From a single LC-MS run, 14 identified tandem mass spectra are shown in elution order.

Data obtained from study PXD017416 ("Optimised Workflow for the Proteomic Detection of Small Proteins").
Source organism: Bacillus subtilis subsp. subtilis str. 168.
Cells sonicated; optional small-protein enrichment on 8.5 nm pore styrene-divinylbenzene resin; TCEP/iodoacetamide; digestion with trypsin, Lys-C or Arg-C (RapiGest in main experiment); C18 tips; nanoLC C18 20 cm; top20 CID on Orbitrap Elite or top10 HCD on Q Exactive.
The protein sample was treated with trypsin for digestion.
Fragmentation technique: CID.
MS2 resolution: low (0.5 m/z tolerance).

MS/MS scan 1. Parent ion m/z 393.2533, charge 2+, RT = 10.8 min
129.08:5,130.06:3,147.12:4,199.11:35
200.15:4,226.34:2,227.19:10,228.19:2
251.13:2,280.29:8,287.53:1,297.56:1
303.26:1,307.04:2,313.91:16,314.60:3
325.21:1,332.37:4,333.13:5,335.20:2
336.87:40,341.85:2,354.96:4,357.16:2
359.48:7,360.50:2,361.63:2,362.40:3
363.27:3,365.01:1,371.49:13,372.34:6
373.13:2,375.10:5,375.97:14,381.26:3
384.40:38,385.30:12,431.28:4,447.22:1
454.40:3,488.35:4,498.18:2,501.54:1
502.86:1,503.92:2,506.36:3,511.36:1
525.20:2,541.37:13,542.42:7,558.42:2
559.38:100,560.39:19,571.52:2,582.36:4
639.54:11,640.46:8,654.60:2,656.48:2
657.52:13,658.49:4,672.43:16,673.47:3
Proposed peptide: LLARAGGK, 99%
Fragment annotation:
129.08 → y1-H2O
147.12 → y1
199.11 → a2
227.19 → b2
336.87 → y7 2+
384.40 → p-H2O 2+
454.40 → b4
488.35 → y5
541.37 → y6-H2O
559.38 → y6
560.39 → y6 13C
582.36 → b6
639.54 → b7
672.43 → y7
673.47 → y7 13C

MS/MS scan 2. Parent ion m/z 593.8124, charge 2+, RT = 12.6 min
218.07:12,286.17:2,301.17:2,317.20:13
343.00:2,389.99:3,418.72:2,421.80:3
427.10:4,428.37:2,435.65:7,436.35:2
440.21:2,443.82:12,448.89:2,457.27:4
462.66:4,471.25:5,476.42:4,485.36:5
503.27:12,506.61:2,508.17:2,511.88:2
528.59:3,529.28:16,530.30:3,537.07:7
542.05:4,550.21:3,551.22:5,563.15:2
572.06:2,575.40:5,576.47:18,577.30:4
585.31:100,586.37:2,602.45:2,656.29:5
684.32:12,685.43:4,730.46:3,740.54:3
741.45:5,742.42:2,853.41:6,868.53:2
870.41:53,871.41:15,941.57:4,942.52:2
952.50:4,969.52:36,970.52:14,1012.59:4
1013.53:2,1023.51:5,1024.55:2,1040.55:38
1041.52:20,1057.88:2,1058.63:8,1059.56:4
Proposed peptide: NGERQVGEVAK, 99%
Fragment annotation:
218.07 → y2
301.17 → b3
317.20 → y3
440.21 → b4-NH3
443.82 → y8 2+
457.27 → b4
503.27 → y5
684.32 → b6
685.43 → b6 13C
730.46 → y7
741.45 → b7
742.42 → b7 13C
853.41 → b8-NH3
868.53 → y8-H2O
870.41 → b8
871.41 → b8 13C
952.50 → b9-NH3
969.52 → b9
970.52 → b9 13C
1023.51 → b10-NH3
1024.55 → b10-NH3 13C
1040.55 → b10
1041.52 → b10 13C

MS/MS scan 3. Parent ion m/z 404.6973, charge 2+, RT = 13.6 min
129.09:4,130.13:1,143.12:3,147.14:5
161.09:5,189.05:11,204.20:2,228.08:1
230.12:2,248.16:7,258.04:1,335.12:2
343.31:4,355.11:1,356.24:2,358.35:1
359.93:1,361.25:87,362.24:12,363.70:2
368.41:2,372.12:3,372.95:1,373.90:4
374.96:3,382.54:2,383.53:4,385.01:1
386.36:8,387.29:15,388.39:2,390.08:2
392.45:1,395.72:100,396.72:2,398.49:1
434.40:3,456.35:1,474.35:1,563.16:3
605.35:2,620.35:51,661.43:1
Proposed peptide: STGEVMGK, 99%
Fragment annotation:
129.09 → y1-H2O
147.14 → y1
161.09 → a2
189.05 → b2
204.20 → y2
335.12 → y3
361.25 → y7 2+
395.72 → p-H2O 2+
434.40 → y4
563.16 → y5
605.35 → b6
620.35 → y6

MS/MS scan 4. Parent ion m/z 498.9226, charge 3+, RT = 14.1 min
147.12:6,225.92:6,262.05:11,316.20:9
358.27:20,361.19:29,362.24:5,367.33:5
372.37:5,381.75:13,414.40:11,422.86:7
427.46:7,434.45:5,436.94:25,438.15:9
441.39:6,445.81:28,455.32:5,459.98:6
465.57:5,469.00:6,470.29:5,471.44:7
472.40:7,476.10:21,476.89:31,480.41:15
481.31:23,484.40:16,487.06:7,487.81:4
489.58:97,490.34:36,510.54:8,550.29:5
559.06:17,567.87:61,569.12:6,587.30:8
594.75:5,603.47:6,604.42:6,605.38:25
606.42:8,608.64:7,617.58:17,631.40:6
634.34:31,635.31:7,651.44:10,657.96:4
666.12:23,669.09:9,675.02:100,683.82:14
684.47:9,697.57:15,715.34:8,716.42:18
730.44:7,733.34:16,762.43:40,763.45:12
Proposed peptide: TGVRGYKQEDVDK, 99%
Fragment annotation:
147.12 → y1
262.05 → y2
361.19 → y3
362.24 → y3 13C
367.33 → y6 2+
381.75 → b7 2+
436.94 → b8-H2O 2+
445.81 → b8 2+
476.10 → y4
567.87 → b10 2+
587.30 → y5-H2O
605.38 → y5
606.42 → y5 13C
617.58 → b11 2+
634.34 → b6
635.31 → b6 13C
669.09 → y11 2+
675.02 → b12 2+
697.57 → y12 2+
715.34 → y6-H2O
733.34 → y6
762.43 → b7
763.45 → b7 13C

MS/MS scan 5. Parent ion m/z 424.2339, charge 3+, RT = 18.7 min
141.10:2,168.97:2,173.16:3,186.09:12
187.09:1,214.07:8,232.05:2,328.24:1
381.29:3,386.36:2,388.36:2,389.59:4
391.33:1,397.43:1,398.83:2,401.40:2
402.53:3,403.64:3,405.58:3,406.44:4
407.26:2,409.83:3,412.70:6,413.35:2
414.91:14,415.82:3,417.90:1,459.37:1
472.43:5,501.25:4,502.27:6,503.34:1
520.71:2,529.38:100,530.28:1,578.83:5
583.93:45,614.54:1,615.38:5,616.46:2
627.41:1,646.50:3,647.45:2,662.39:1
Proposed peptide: NVNVNRDAQIK, 98%
Fragment annotation:
186.09 → a2
214.07 → b2
472.43 → y8 2+
529.38 → y9 2+
578.83 → y10 2+

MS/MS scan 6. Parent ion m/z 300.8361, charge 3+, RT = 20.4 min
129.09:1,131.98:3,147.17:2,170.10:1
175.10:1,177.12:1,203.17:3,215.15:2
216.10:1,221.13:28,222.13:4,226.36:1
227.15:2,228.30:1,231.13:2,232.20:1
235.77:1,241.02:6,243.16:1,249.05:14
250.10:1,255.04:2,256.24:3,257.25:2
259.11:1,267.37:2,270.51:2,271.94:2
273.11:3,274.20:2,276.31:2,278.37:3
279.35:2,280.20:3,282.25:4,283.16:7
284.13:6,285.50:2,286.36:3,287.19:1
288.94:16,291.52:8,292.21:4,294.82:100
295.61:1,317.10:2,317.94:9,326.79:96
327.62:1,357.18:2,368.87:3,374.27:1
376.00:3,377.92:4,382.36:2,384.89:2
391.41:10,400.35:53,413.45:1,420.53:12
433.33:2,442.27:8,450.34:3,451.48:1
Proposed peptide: TFTTFRK, 95%
Fragment annotation:
221.13 → a2
249.05 → b2
294.82 → p-H2O 3+
317.94 → y5-H2O 2+
326.79 → y5 2+
391.41 → y6-H2O 2+
400.35 → y6 2+
450.34 → y3

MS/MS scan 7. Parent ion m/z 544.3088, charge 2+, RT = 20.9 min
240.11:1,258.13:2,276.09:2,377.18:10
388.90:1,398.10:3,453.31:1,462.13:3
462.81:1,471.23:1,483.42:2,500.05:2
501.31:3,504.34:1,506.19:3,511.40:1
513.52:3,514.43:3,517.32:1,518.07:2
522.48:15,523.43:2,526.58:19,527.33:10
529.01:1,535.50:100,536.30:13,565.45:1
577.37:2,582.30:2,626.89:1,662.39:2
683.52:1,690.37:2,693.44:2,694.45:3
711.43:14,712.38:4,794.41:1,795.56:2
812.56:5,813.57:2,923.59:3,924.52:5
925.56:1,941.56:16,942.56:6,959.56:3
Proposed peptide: QLRIAETEK, 99%
Fragment annotation:
377.18 → y3
506.19 → y4
535.50 → p-H2O 2+
577.37 → y5
582.30 → b5
694.45 → b6-NH3
711.43 → b6
712.38 → b6 13C
812.56 → b7
813.57 → b7 13C
923.59 → b8-H2O
924.52 → b8-NH3
925.56 → b8-NH3 13C
941.56 → b8
959.56 → y8

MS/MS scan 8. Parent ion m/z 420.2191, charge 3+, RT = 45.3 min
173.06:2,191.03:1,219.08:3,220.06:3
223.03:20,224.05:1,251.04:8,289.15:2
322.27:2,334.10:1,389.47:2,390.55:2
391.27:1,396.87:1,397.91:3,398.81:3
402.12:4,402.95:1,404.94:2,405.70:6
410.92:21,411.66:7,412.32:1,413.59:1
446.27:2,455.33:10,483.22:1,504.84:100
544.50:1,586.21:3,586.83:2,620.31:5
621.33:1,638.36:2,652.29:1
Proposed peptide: SYVEYLNRSK, 90%
Fragment annotation:
223.03 → a2
251.04 → b2
455.33 → y7 2+
504.84 → y8 2+
586.21 → y9 2+

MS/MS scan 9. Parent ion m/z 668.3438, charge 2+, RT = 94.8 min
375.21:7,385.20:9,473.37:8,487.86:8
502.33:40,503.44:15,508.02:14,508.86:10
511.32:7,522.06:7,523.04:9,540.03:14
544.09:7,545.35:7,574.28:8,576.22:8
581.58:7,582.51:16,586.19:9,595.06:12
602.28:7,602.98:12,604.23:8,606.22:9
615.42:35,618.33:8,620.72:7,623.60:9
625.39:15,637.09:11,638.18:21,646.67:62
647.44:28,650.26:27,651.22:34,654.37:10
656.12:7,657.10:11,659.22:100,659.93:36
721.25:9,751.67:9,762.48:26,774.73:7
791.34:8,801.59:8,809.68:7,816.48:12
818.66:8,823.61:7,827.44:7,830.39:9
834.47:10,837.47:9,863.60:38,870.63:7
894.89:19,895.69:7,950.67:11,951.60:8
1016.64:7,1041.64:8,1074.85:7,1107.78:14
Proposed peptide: LDDETFINQLK, 99%
Fragment annotation:
473.37 → b4
502.33 → y4
503.44 → y4 13C
545.35 → y9-H2O 2+
574.28 → b5
615.42 → y5
659.22 → p-H2O 2+
721.25 → b6
762.48 → y6
816.48 → b7-H2O
834.47 → b7
863.60 → y7

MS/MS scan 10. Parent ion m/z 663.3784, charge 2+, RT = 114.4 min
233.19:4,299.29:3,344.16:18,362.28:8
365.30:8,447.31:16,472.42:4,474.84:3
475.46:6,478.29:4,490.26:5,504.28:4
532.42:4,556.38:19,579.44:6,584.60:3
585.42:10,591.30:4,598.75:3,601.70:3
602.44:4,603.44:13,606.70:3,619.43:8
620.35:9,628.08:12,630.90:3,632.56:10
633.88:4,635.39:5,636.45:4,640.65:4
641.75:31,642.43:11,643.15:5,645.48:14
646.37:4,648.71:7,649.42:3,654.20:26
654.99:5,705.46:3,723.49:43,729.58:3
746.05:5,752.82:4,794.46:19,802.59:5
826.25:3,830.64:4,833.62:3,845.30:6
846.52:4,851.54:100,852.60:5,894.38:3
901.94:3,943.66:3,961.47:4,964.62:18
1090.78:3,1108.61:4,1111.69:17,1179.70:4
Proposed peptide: ITFIGAGSTIFAK, 99%
Fragment annotation:
344.16 → b3-H2O
362.28 → b3
365.30 → y3
447.31 → a4
475.46 → b4
478.29 → y4
532.42 → b5
556.38 → y11 2+
579.44 → y5
585.42 → b6-H2O
603.44 → b6
642.43 → b7-H2O
649.42 → y6-NH3
654.20 → p-H2O 2+
705.46 → y7-H2O
723.49 → y7
794.46 → y8
833.62 → y9-H2O
851.54 → y9
852.60 → y9 13C
943.66 → b10-H2O
964.62 → y10
1108.61 → b11
1111.69 → y11
1179.70 → b12

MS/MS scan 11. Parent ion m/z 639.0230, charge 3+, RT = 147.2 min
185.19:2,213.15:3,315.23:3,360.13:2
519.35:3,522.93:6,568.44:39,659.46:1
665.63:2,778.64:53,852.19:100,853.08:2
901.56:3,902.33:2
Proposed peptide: IVFPEGLDERILEAVSK, 90%
Fragment annotation:
185.19 → a2
213.15 → b2
315.23 → y3-H2O
519.35 → y14 3+
522.93 → y9 2+
568.44 → y15 3+ or b5-H2O
778.64 → y14 2+
852.19 → y15 2+
901.56 → y16 2+

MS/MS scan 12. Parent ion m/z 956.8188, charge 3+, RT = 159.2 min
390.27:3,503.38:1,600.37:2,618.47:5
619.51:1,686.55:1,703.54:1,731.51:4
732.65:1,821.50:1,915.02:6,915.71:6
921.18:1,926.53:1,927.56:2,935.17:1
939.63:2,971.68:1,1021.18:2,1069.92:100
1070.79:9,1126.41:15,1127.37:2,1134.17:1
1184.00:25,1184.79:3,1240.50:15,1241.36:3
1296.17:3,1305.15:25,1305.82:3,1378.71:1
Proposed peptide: IFELDIPVLGIC(cam)YGMQLMTHYLGGK, 90%
Fragment annotation:
390.27 → b3
503.38 → b4
600.37 → b5-H2O
618.47 → b5
619.51 → b5 13C
731.51 → b6
732.65 → b6 13C
915.02 → y16 2+
927.56 → b8
1069.92 → y19 2+
1126.41 → y20 2+
1184.00 → y21 2+
1240.50 → y22 2+
1305.15 → y23 2+ or b22 2+

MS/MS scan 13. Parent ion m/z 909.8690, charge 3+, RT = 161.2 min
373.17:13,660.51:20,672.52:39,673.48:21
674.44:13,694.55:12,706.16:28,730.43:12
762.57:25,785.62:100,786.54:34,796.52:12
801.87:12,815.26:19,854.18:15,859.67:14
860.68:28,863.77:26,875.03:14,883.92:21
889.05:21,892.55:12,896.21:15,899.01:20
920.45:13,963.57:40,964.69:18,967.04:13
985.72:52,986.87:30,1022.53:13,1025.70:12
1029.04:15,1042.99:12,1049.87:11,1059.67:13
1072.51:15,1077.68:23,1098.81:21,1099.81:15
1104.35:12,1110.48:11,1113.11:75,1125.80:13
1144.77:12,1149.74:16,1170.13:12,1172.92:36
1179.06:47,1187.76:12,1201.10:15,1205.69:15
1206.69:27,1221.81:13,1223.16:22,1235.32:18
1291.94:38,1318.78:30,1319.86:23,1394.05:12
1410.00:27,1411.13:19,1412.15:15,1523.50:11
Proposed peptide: SAEGQGSLFSIQLPLTLSIISVLLIK, 90%
Fragment annotation:
672.52 → y6
673.48 → y6 13C
730.43 → b8
785.62 → y7
786.54 → y7 13C
985.72 → y9
986.87 → y9 13C
1059.67 → b11-H2O
1077.68 → b11
1098.81 → y10
1205.69 → b12
1318.78 → b13
1319.86 → b13 13C
1410.00 → y13
1411.13 → y13 13C

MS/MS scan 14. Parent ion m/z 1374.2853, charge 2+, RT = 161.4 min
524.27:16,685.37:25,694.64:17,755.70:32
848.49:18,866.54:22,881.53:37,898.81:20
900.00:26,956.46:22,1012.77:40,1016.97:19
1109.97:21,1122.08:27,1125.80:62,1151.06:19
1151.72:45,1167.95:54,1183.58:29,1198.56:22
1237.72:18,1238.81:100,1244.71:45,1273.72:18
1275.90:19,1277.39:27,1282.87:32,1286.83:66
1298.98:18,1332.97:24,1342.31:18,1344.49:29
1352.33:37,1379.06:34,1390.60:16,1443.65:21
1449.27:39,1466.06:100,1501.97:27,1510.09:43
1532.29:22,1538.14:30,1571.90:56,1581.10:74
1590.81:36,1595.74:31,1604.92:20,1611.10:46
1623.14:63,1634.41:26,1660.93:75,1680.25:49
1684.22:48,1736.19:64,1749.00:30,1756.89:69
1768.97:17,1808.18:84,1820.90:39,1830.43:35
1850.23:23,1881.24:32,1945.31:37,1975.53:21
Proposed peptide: IGVIESLLDKVDNLIIGGGLAYTFVK, 90%
Fragment annotation:
694.64 → b7-H2O
755.70 → b14 2+
898.81 → y8
1012.77 → y10
1109.97 → y21-H2O 2+
1125.80 → y11
1167.95 → b11
1183.58 → y22 2+
1238.81 → y12
1282.87 → b12
1466.06 → y14
1510.09 → b14
1581.10 → y15
1623.14 → b15
1680.25 → y16
1736.19 → b16
1808.18 → y17
1850.23 → b18